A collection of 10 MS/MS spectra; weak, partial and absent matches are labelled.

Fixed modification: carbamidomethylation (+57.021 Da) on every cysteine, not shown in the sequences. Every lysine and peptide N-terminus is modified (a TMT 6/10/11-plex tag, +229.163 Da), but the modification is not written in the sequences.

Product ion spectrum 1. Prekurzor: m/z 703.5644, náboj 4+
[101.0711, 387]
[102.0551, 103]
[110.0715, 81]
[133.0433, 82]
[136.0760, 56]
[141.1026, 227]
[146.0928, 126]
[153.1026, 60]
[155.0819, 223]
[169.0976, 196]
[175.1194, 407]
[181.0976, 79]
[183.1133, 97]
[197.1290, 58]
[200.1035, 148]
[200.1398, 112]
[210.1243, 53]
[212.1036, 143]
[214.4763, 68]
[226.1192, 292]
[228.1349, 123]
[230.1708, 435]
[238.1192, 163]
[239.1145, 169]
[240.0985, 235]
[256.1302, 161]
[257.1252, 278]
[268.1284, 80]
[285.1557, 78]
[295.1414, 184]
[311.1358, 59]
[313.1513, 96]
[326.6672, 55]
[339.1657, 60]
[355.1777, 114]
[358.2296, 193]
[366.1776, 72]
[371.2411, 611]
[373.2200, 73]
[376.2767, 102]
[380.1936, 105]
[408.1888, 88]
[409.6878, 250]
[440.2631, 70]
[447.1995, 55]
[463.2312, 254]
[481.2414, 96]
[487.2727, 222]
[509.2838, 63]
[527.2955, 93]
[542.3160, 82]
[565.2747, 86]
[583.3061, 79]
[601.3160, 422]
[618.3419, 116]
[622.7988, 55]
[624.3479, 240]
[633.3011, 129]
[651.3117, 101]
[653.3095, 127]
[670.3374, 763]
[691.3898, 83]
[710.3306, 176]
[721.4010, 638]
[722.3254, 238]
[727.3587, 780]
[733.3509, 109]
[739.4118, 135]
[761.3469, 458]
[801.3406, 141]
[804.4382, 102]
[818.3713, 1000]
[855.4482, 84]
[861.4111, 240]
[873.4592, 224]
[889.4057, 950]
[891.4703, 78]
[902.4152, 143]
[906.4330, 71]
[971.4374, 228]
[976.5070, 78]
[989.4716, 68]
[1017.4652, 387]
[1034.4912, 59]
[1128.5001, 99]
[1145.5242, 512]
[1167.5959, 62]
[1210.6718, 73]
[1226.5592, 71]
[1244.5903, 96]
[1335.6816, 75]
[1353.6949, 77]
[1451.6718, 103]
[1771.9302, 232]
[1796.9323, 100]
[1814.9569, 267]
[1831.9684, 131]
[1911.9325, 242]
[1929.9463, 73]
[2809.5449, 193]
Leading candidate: QENCGAQQVPAGPGTST[+79.9663]PPSS[+79.9663]PVR
Assignment confidence: 0.98
Other possibilities: nothing close
Share of listed intensity explained: 52%
Peak assignments:
Q immonium 101.0711
E immonium 102.0551
C(cam) immonium 133.0433
y1 175.1194
internal GPG 212.1036
internal PAG 226.1192
intact tag 230.1708
internal PGT-H2O 238.1192
internal PGT 256.1302
internal GAQ 257.1252
internal GPGT 313.1513
b1 358.2296
y3 371.2411
internal PAGPG 380.1936
y4-H3PO4 440.2631
internal PAGPGT 481.2414
b2 487.2727
y5-H3PO4 527.2955
b3-H2O 583.3061
b3 601.3160
y6-H3PO4 624.3479
y7-H3PO4 721.4010
y6 722.3254
a4 733.3509
b4 761.3469
b5-NH3 801.3406
b5 818.3713
a6 861.4111
b6 889.4057
y8-H3PO4 902.4152
a7 989.4716
b7 1017.4652
b8-NH3 1128.5001
b8 1145.5242
b9 1244.5903

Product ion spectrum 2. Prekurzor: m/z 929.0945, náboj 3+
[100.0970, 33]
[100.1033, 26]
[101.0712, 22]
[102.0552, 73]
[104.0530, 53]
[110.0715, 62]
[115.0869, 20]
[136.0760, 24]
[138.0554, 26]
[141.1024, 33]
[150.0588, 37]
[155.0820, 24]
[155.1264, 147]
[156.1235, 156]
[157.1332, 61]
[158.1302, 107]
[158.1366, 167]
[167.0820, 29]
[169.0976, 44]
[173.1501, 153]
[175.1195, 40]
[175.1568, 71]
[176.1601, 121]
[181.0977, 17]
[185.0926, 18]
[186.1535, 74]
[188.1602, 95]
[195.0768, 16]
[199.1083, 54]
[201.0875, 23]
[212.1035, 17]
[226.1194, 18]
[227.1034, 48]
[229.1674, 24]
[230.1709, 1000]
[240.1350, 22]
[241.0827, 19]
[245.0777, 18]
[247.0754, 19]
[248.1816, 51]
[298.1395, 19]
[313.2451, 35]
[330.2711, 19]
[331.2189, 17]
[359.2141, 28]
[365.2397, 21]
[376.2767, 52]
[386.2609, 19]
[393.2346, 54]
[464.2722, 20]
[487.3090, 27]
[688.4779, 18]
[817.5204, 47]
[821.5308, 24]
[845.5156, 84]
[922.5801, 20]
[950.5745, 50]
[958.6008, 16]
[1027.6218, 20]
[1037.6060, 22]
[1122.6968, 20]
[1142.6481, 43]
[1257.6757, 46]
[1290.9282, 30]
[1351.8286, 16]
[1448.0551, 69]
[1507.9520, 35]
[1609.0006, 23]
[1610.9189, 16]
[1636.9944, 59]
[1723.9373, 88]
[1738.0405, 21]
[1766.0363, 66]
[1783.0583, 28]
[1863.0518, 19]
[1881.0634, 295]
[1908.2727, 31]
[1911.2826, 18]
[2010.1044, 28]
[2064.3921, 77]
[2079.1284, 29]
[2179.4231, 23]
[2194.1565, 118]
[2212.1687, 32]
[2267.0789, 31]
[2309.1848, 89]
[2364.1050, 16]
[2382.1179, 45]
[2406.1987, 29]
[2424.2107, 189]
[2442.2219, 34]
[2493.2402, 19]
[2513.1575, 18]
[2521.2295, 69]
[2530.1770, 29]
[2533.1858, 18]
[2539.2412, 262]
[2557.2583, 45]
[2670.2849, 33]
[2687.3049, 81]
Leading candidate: YAKESLKEEDES[+79.9663]DDDNM
Assignment confidence: 0.99
Other possibilities: nothing close
Share of listed intensity explained: 40%
Peak assignments:
E immonium 102.0552
M immonium 104.0530
Y immonium 136.0760
y1 150.0588
intact tag 230.1709
y2-NH3 247.0754
a1 365.2397
b1 393.2346
b2 464.2722
b3 821.5308
a4 922.5801
b4 950.5745
b5 1037.6060
b7 1507.9520
a8 1609.0006
b8 1636.9944
a9 1738.0405
b9 1766.0363
b10-H2O 1863.0518
b10 1881.0634
b11 2010.1044
b12-H3PO4 2079.1284
b13-H3PO4 2194.1565
b14-H3PO4 2309.1848
b15-H3PO4 2424.2107

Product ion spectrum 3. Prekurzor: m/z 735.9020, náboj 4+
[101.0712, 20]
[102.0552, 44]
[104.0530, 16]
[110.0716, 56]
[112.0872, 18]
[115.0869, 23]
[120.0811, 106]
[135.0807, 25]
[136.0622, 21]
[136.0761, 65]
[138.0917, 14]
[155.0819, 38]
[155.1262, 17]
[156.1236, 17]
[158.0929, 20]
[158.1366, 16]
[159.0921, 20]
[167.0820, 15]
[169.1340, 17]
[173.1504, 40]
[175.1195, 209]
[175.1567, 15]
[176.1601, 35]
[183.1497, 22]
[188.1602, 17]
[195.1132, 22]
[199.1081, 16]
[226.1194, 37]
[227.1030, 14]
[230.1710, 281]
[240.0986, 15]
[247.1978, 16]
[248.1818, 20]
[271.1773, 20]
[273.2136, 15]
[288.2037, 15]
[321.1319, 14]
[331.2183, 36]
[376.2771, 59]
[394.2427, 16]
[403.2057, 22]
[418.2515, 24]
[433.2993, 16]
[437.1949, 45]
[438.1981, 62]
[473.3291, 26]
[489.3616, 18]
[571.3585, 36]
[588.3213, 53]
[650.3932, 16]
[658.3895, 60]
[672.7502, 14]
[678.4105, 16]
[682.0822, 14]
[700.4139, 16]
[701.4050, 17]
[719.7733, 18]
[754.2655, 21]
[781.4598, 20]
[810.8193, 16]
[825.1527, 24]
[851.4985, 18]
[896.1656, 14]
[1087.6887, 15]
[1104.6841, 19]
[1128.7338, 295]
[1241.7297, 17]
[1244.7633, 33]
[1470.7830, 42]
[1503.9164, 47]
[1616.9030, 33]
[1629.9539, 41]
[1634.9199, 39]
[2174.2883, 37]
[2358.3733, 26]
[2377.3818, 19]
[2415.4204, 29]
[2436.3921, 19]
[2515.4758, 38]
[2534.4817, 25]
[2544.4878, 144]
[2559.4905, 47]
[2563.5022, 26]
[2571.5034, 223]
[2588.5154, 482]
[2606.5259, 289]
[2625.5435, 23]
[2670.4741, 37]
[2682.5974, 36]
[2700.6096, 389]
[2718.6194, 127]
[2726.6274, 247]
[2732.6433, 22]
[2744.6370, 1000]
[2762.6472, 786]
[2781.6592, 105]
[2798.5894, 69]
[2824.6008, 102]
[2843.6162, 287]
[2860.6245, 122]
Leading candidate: TSTS[+79.9663]LGKGS[+79.9663]FLDKISPSVLR
Assignment confidence: 0.50
Other possibilities: TST[+79.9663]SLGKGS[+79.9663]FLDKISPSVLR, 0.40; something unlisted, 0.10
Peak assignments, assuming the first:
R-NH3 immonium 112.0872
F immonium 120.0811
y1-NH3 158.0929
y1 175.1195
intact tag 230.1710
y2-NH3 271.1773
y2 288.2037
b1 331.2183
b2 418.2515
y5 571.3585
b4-H3PO4 588.3213
y6 658.3895
b5-H3PO4 701.4050
y8 1128.7338
y11 1503.9164
y13-H3PO4 1629.9539

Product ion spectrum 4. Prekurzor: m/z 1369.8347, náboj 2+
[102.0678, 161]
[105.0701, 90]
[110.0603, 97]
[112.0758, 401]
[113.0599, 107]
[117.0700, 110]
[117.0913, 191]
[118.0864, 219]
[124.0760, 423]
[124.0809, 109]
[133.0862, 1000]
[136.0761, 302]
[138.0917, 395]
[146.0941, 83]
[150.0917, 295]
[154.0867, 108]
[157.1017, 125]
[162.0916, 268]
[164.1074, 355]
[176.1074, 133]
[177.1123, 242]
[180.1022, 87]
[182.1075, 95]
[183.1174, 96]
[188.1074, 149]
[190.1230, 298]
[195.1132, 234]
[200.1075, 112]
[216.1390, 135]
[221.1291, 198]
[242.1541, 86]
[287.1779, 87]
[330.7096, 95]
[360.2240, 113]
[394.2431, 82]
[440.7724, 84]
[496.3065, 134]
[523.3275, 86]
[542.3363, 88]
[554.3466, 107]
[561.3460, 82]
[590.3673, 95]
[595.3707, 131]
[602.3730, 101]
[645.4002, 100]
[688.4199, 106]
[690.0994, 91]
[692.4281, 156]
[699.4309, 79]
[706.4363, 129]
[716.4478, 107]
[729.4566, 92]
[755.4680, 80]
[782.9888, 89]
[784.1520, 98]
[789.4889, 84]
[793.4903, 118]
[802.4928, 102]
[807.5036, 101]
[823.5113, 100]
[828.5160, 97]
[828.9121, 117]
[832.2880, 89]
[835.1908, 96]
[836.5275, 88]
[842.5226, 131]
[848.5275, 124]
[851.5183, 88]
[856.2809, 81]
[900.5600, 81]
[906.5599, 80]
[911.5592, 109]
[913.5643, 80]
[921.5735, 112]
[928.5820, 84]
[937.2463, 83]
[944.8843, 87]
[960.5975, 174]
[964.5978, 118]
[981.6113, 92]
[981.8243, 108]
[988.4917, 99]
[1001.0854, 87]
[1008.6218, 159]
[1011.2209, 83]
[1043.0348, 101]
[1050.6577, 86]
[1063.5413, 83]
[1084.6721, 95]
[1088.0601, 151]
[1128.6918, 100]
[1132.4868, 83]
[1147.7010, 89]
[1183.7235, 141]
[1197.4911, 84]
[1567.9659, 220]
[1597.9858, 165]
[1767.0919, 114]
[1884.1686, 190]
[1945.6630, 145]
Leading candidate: unassigned

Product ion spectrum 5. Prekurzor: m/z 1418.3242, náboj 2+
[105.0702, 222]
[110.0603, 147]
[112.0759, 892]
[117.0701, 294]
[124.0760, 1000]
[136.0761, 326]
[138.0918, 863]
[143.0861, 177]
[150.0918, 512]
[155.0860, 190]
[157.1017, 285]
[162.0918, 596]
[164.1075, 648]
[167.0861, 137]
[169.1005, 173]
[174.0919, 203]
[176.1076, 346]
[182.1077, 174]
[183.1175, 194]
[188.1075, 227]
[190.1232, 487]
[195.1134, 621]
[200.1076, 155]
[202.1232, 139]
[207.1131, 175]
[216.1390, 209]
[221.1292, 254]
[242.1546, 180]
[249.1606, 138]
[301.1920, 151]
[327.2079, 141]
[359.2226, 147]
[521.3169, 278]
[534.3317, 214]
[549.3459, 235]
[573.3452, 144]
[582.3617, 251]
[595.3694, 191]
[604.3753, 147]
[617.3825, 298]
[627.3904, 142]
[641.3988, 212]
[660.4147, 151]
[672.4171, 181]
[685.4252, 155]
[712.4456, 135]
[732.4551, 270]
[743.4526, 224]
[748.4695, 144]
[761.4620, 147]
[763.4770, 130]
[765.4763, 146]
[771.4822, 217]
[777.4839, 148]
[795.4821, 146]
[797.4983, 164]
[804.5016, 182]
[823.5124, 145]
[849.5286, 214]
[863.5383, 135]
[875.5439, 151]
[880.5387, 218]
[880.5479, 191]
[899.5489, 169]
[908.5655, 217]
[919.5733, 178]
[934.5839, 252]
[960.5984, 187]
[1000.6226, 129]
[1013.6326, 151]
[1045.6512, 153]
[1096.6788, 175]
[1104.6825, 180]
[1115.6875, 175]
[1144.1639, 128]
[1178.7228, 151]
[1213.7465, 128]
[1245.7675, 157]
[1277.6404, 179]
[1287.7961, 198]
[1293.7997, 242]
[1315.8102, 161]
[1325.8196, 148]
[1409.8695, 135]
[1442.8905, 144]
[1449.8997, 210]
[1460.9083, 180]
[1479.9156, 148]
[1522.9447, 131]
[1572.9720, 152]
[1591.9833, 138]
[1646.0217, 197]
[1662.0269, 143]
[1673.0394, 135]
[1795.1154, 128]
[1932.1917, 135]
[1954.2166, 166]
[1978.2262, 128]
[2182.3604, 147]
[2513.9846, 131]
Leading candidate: none found

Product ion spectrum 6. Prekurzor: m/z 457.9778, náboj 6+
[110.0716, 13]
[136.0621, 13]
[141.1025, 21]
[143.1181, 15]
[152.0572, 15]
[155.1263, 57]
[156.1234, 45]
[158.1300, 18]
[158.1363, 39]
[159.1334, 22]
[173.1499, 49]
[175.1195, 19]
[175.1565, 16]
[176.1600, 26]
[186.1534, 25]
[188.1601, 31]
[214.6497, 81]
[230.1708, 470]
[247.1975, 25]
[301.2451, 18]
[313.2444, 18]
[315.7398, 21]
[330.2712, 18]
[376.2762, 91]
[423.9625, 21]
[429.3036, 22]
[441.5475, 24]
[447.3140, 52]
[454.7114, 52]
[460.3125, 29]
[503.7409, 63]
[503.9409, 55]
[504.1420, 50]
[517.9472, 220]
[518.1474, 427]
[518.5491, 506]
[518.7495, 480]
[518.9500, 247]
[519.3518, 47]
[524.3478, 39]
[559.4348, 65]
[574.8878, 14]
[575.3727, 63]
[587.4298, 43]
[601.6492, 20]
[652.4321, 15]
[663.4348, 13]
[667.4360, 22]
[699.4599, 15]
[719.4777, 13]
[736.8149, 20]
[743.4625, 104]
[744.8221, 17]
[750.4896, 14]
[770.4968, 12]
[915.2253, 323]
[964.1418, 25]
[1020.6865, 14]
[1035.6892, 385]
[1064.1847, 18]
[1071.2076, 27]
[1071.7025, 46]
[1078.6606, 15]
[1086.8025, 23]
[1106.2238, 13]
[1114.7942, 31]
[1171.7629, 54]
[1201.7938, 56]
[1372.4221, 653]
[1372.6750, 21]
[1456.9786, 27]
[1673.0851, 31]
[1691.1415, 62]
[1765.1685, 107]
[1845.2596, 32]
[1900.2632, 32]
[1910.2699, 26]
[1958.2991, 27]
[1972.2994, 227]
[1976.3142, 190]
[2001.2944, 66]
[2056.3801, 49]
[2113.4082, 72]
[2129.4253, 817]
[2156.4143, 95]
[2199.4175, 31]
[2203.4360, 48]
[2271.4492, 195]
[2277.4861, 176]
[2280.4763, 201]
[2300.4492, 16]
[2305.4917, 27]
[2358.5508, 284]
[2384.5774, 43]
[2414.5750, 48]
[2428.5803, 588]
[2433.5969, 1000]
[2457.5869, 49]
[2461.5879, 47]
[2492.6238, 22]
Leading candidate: unassigned

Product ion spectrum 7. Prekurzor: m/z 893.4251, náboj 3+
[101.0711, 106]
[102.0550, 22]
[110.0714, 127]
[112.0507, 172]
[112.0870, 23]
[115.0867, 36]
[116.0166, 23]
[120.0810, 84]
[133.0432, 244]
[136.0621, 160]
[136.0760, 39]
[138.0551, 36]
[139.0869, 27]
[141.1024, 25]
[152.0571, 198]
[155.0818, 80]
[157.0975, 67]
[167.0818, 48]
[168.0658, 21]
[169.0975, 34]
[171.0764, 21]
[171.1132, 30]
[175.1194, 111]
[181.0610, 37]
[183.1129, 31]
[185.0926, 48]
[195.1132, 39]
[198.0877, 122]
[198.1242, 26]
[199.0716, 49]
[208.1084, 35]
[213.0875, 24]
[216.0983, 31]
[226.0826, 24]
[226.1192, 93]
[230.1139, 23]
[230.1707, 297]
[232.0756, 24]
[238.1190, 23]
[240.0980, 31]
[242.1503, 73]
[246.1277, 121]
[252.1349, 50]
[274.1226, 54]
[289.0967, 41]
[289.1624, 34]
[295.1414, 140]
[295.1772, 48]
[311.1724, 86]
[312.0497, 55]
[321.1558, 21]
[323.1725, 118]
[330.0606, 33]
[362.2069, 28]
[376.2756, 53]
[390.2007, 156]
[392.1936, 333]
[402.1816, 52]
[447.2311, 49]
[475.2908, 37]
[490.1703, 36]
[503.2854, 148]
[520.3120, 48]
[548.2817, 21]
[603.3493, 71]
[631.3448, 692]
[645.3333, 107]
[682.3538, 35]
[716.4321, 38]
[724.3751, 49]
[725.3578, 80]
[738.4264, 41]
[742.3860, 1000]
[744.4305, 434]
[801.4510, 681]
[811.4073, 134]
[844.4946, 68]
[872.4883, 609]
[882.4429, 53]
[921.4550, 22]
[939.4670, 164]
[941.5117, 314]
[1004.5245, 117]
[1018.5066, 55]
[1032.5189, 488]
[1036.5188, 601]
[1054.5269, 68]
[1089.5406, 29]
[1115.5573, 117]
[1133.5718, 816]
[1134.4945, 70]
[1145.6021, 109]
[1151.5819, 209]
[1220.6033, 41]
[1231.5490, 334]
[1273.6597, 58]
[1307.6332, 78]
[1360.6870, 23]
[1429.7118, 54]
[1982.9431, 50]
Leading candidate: CLQLGACLQSSPPGAS[+79.9663]PPTGTNR
Assignment confidence: 0.99
Other possibilities: nothing close
Share of listed intensity explained: 75%
Peak assignments:
Q immonium 101.0711
R-NH3 immonium 112.0870
C(cam) immonium 133.0432
internal PG 155.0818
internal SP-CO 157.0975
internal SP-H2O 167.0818
internal LG 171.1132
y1 175.1194
internal SP 185.0926
internal PP 195.1132
internal QS-H2O 198.0877
internal QS 216.0983
internal PGA 226.1192
intact tag 230.1707
internal AC 232.0756
internal LQ 242.1503
internal CL-CO 246.1277
internal PPG 252.1349
internal CL 274.1226
internal GAC 289.0967
y2 289.1624
y6(2+) 323.1725
a1 362.2069
b1 390.2007
internal CLQ 402.1816
y4 447.2311
a2 475.2908
internal PPGAS[+79.9663] 490.1703
b2 503.2854
y5 548.2817
a3 603.3493
b3 631.3448
y6 645.3333
a4 716.4321
y7-H2O 724.3751
y7-NH3 725.3578
y7 742.3860
b4 744.4305
b5 801.4510
y8-H3PO4 811.4073
a6 844.4946
b6 872.4883
y9-H3PO4 882.4429
y10-H3PO4 939.4670
a7 1004.5245
b7 1032.5189
y11-H3PO4 1036.5188
y12-H3PO4 1133.5718
y11 1134.4945
b8 1145.6021
y13-H3PO4 1220.6033
y12 1231.5490
b9 1273.6597
y14-H3PO4 1307.6332
b10 1360.6870
b11-H2O 1429.7118

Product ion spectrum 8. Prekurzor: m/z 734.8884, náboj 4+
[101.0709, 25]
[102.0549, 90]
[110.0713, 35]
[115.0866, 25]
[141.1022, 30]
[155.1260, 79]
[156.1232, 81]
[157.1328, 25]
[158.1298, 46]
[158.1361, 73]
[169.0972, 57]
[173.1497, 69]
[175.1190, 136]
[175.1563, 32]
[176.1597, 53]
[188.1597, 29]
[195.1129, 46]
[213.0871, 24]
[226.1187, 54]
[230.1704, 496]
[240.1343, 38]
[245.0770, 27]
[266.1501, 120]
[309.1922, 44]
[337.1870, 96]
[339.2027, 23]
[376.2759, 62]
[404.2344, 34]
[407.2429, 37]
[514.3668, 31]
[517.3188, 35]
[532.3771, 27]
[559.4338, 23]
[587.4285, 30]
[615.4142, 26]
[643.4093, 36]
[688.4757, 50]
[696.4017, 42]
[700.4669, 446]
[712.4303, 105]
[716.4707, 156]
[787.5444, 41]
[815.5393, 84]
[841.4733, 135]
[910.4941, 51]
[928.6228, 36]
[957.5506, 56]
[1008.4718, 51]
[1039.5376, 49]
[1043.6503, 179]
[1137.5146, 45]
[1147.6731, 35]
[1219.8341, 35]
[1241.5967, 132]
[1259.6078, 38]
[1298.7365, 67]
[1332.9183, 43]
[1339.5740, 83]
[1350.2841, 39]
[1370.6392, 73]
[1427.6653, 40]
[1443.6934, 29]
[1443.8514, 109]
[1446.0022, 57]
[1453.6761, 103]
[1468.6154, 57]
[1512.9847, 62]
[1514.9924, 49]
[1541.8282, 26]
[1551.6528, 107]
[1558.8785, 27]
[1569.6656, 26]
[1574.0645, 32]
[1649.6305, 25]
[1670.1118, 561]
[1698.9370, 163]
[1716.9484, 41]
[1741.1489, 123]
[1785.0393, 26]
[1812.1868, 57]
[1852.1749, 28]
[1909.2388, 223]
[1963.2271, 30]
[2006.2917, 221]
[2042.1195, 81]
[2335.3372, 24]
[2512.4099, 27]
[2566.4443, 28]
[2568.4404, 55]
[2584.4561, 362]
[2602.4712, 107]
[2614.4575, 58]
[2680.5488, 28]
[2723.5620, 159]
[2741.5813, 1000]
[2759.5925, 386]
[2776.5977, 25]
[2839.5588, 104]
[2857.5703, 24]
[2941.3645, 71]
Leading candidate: not identified

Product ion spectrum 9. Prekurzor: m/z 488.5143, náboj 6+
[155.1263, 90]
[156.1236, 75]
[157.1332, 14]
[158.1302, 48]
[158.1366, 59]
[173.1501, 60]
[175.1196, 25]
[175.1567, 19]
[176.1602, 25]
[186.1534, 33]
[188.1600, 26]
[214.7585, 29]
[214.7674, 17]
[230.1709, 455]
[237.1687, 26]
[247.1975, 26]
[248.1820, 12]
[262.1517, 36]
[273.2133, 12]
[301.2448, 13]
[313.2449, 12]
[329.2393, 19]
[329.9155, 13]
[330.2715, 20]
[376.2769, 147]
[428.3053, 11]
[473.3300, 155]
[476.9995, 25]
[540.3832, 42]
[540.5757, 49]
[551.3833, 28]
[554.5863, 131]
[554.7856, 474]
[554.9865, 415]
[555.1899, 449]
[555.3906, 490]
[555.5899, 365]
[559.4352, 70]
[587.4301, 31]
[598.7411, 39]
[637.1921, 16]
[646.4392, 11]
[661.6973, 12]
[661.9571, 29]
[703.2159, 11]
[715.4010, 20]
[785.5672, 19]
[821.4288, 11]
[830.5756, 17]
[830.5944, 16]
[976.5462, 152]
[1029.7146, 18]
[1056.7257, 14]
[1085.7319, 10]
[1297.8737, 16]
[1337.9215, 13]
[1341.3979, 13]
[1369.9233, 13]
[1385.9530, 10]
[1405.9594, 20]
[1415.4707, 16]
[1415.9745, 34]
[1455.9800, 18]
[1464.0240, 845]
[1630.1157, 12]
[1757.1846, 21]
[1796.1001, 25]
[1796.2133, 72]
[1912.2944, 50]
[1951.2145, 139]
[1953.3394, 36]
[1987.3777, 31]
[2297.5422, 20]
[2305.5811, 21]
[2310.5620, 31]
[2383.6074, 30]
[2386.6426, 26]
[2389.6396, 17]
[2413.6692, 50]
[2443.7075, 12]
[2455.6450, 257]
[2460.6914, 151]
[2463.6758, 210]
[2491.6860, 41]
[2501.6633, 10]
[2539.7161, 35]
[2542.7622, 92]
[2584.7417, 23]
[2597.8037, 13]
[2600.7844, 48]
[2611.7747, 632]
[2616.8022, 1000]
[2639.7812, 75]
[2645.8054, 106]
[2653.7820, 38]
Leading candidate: unknown

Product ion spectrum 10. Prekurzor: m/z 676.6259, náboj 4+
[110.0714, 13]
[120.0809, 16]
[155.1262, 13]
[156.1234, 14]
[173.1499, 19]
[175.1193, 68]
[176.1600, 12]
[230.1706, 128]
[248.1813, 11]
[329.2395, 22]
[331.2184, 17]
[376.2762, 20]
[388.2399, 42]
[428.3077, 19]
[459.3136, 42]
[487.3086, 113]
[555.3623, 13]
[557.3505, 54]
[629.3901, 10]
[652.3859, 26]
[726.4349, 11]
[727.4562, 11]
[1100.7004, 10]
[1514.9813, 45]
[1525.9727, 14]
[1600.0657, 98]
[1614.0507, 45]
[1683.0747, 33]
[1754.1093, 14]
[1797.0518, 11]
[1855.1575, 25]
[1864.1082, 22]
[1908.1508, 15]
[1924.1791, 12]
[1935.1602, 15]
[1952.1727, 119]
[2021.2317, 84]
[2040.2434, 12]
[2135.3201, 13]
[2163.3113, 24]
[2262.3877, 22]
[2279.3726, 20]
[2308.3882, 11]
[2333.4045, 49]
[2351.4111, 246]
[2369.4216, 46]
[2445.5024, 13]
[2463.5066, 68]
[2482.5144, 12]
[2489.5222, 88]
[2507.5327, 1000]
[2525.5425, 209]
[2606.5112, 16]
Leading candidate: TGVPS[+79.9663]TAS[+79.9663]VGKSKTPLVAR
Assignment confidence: 0.90
Other possibilities: TGVPST[+79.9663]AS[+79.9663]VGKSKTPLVAR, 0.05
Share of listed intensity explained: 19%
Peak assignments, assuming the first:
y1 175.1193
intact tag 230.1706
b1 331.2184
b2 388.2399
a3 459.3136
b3 487.3086
y5 555.3623
y8 1100.7004
y10 1514.9813
y11 1614.0507
y12-H3PO4 1683.0747
y13-H3PO4 1754.1093
y14-H3PO4 1855.1575

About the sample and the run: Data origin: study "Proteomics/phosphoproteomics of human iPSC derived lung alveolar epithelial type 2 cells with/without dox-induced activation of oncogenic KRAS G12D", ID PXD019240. Organism(s): Homo sapiens. Digestion was done with trypsin. The experiment used Q Exactive HF-X as its mass spectrometer. Fragment m/z values are singly charged equivalents where a charge could be assigned, and as recorded otherwise.